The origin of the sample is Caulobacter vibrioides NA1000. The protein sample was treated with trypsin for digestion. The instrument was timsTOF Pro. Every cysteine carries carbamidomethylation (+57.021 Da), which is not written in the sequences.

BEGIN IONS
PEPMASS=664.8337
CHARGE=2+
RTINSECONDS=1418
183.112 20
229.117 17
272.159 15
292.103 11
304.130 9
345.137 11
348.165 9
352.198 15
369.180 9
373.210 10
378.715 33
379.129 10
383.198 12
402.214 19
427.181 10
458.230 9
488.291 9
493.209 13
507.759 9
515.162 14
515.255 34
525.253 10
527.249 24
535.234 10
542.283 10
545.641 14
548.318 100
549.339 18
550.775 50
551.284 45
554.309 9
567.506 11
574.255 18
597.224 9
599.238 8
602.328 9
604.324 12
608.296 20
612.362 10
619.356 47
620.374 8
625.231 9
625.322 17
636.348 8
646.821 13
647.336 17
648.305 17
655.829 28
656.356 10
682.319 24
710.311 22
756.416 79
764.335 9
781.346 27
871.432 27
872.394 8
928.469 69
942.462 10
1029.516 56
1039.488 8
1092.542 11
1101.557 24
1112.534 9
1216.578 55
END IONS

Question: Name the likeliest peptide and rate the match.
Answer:
* LDATGDHAPLYR [near certain, 99%]

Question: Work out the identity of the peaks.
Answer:
y4: 548.32
y5: 619.36
y6: 756.42
y6++: 378.72
y7: 871.43
y8: 928.47
y9: 1029.52
y9++: 515.26
y10++: 550.78
y11++: 608.30
b2: 229.12
b5: 458.23
b7: 710.31
b8: 781.35
y5-NH3: 602.33
b4-H2O: 383.20
a3: 272.16
a7: 682.32
precursor-H2O++: 655.83

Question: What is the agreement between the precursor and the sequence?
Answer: Compared with the calculated m/z (664.8333), the error amounts to +0.6 ppm.

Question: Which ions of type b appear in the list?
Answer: b2, b5, b7 and b8.